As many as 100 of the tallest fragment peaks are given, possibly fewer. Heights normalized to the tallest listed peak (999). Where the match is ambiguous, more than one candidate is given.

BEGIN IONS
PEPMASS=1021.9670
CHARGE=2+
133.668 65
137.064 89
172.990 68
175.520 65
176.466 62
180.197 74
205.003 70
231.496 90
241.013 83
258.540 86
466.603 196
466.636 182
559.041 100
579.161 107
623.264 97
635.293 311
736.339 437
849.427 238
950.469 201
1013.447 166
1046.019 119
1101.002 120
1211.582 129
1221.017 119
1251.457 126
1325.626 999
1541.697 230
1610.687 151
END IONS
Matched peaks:
635.293,y6
736.339,y7 +T
849.427,y8 +I
950.469,y9 +T
1211.582,y11 +NF
1325.626,y13 +GG
1541.697,y15 +SE
1013.447,p-NH3++
First choice: AATGGGSSEGGNFTITSQDGTK
Est. probability: 90%
PTMs: none
Formula: C82H131N25O36
Theoretical neutral mass: 2041.9189 Da
Intensity explained: 57%
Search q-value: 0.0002
Precursor neutral mass: 2041.919 Da
Order taken from the database: A1-S7, S8-E9, N12-F13, S17-K22

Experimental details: The sample analysed here came from Arabidopsis thaliana. Co-immunoprecipitation with anti-YFP beads coupled to shotgun proteomics was used to identify proteins bound to the plastid protein MKIP1 in Arabidopsis lines expressing MKIP1-YFP, with untransformed wild-type (Col-0) plants as controls. Three independent experiments with multiple replicate plants were analysed separately. Recorded for this sample: strain: Col-0; extract: anti-YFP co-immunoprecipitate. The proteins underwent trypsin digestion. Acquisition instrument: Q Exactive. Fragments with a clear isotope pattern were recalculated as singly charged ions.